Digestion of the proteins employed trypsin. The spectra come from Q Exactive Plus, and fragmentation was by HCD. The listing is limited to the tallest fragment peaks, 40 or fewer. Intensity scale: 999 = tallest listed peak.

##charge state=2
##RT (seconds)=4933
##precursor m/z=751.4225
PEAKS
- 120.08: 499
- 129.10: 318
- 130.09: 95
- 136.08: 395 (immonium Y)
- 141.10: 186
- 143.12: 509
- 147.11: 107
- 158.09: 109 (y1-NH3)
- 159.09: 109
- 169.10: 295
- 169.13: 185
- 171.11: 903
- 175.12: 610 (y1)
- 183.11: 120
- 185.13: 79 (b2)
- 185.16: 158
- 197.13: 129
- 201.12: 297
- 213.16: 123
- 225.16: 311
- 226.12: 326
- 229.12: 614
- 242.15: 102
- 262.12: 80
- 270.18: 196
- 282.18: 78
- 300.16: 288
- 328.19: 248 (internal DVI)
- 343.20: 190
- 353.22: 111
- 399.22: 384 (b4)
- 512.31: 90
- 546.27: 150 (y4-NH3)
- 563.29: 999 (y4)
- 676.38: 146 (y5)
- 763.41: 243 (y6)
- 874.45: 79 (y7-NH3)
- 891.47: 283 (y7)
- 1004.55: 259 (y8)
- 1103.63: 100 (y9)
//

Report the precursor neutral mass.
1500.830 Da; that is (m/z − 1.00728) times 2.

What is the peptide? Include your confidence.
#1 IAVDVIQSIPQYR, near certain, 98%